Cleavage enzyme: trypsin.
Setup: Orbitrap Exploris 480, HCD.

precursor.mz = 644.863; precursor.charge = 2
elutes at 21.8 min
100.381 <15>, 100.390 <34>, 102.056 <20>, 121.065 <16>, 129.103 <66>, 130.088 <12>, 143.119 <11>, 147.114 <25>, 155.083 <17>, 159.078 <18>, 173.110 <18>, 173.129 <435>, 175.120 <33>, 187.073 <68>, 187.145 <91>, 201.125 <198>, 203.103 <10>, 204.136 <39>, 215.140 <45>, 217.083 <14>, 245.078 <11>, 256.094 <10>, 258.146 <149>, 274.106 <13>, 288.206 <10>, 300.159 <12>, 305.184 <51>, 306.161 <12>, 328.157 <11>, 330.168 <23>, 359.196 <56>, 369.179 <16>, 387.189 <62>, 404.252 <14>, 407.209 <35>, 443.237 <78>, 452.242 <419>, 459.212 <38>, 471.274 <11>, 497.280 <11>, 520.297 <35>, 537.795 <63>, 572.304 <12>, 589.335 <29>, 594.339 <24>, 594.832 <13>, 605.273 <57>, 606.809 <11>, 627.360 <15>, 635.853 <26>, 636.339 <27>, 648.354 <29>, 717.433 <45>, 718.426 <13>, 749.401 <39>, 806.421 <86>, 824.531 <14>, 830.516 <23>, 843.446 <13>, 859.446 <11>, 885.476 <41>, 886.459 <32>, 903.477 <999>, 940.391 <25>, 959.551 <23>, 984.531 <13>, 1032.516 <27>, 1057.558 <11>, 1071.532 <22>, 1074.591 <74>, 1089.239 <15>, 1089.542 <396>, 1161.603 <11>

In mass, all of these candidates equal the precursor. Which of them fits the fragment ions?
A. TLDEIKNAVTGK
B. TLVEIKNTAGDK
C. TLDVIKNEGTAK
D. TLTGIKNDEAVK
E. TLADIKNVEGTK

The answer is A, TLDEIKNAVTGK. Ion matches (b and y): 16 for A, 5 for B, 7 for C, 6 for D and 7 for E.

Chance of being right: 99%
Matched peaks: immonium E = 102.056, y1-H2O = 129.103, y1-NH3 = 130.088, y1 = 147.114, a2 = 187.145, y2 = 204.136, b2 = 215.140, y3 = 305.184, b3 = 330.168, y4 = 404.252, b8++ = 443.237, b4 = 459.212, y9-H2O++ = 471.274, y10++ = 537.795, y6-NH3 = 572.304, y6 = 589.335, y11++ = 594.339, precursor-H2O++ = 635.853, y7 = 717.433, y8 = 830.516, b8 = 885.476, y9 = 959.551, y10-NH3 = 1057.558, y10 = 1074.591